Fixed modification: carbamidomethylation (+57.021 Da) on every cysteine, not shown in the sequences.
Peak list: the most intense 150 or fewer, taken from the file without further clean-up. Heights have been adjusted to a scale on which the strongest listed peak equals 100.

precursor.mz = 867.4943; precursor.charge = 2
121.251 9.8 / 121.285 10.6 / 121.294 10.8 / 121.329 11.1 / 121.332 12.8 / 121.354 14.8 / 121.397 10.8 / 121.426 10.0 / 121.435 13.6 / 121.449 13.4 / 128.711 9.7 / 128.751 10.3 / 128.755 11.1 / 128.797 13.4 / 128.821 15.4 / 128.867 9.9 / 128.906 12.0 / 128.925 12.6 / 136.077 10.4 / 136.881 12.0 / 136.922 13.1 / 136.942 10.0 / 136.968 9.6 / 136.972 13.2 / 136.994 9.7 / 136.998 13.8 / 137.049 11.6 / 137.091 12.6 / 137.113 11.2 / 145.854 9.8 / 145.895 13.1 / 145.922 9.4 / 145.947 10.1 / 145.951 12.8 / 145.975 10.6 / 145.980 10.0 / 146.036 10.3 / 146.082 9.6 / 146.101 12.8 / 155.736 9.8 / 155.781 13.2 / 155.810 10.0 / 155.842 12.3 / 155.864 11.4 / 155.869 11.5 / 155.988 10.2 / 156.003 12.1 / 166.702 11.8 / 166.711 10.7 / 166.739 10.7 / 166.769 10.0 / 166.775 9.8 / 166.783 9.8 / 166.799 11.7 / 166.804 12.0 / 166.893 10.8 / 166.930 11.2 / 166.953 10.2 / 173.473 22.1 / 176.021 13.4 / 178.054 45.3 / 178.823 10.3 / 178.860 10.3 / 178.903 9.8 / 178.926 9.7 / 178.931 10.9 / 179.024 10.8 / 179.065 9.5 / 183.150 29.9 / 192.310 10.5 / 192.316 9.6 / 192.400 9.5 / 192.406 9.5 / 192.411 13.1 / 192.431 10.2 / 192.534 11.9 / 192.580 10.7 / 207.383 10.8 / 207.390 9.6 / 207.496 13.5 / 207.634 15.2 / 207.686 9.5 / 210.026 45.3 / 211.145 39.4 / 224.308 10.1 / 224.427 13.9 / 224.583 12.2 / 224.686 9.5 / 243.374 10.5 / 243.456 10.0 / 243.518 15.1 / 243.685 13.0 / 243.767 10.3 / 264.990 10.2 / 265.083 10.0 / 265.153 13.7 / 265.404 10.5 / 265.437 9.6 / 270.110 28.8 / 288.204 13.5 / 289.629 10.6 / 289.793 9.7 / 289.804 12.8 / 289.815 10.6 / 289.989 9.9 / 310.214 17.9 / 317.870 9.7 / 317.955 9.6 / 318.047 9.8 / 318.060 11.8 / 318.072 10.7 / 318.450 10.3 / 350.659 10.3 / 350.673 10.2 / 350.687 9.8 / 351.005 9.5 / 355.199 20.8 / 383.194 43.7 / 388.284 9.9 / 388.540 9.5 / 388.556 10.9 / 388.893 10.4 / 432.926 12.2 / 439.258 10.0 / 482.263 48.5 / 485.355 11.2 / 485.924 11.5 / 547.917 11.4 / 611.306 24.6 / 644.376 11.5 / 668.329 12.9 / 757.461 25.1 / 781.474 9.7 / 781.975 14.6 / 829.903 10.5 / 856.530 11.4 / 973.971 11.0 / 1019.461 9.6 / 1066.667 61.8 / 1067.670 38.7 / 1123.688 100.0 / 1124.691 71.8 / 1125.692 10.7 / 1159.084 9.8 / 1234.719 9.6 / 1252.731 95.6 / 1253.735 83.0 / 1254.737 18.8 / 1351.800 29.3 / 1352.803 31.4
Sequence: GDPLVEGPLVLQDILR [almost certain]
PTMs: none
Theoretical neutral mass: 1732.9723 Da
Precursor mass error: +1.0 ppm
Intensity explained: 36%
Cleavages seen: 10 of 15
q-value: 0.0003
Species: Kuenenia stuttgartiensis
Precursor neutral mass: 1732.974 Da
Peptide ends: one end was not made by the enzyme
Residues the ladder does not order: G1-D2, P8-L9, Q12-I14, L15-R16
What each peak is:
270.110 → b3
288.204 → y2
310.214 → int. PLV
355.199 → a4
383.194 → b4
439.258 → int. PLVE
482.263 → b5
611.306 → b6
644.376 → y5
668.329 → b7
757.461 → y6
781.474 → y14 2+
781.975 → y14 2+ 13C
856.530 → y7
1066.667 → y9
1067.670 → y9 13C
1123.688 → y10
1124.691 → y10 13C
1125.692 → y10 13C2
1234.719 → y11-H2O
1252.731 → y11
1253.735 → y11 13C
1254.737 → y11 13C2
1351.800 → y12
1352.803 → y12 13C

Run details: Sample origin: Candidatus Kuenenia stuttgartensis. Cleaved with trypsin. Fragmentation: HCD; instrument: Orbitrap Fusion.